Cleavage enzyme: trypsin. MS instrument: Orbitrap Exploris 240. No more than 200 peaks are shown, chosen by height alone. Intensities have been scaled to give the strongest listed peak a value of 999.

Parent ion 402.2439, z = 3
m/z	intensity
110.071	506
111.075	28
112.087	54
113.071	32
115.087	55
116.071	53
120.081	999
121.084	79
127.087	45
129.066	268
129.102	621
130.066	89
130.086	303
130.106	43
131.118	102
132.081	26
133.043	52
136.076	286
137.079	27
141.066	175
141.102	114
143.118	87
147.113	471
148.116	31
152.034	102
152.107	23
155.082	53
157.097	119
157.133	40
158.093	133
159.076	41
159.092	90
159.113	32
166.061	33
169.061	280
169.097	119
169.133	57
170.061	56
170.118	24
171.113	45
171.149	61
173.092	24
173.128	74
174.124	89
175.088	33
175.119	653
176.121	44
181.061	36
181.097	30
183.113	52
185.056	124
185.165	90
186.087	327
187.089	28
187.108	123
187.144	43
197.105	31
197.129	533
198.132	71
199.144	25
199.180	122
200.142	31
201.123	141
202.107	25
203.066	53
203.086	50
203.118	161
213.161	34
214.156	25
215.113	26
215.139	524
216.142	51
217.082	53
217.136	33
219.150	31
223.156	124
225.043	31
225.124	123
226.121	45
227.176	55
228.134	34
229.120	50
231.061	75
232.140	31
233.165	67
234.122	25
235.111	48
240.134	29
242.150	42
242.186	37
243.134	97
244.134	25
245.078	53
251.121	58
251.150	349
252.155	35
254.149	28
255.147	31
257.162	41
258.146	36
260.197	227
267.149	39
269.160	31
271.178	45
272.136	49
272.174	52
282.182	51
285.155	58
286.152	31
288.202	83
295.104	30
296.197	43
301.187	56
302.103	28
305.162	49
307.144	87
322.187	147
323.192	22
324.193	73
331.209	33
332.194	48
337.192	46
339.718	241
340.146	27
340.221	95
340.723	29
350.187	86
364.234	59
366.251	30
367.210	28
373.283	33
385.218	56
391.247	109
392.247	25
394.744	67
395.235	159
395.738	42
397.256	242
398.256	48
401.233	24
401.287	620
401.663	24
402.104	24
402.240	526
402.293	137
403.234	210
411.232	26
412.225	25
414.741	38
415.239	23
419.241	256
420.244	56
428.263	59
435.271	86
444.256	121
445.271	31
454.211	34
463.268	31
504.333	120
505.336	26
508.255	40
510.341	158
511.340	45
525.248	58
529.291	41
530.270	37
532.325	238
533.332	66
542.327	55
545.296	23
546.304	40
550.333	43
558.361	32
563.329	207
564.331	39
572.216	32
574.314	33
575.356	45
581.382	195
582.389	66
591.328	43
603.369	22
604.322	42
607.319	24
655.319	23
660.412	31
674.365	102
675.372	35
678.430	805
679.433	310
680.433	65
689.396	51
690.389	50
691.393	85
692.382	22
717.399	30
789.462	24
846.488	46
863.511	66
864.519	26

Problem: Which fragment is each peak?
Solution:
147.113: y1 +K
260.197: y2 +L
397.256: y3 +H
510.341: y4 +L
581.382: y5 +A
678.430: y6 +P
339.718: y6^2+
863.511: y8 +GQ
243.134: b2 +EL
129.102: y1-H2O
130.086: y1-NH3
242.186: y2-H2O
331.209: y6-NH3^2+
789.462: y7-NH3
395.235: y7-NH3^2+
846.488: y8-NH3
225.124: b2-H2O
324.193: b3-H2O
215.139: a2
402.240: precursor^3+
282.182: int. PAL
285.155: int. VGQ
322.187: int. ALH
364.234: int. LHL
419.241: int. PALH
435.271: int. ALHL
532.325: int. PALHL
110.071: imm(H)
111.075: imm(H) 13C
130.106: y1-H2O 13C
148.116: y1 13C
216.142: a2 13C
323.192: int. ALH 13C
340.221: y6^2+ 13C
340.723: y6^2+ 13C2
395.738: y7-NH3^2+ 13C
398.256: y3 13C
420.244: int. PALH 13C
511.340: y4 13C
533.332: int. PALHL 13C
582.389: y5 13C
679.433: y6 13C
680.433: y6 13C2
864.519: y8 13C

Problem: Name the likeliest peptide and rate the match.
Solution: ELVGQPALHLK
Confidence: highly likely, 90%
Also possible: -

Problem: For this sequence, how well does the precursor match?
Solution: The mass error is +10.2 ppm, as the calculated m/z is 402.2398.

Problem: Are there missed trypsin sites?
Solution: Missed cleavages: none.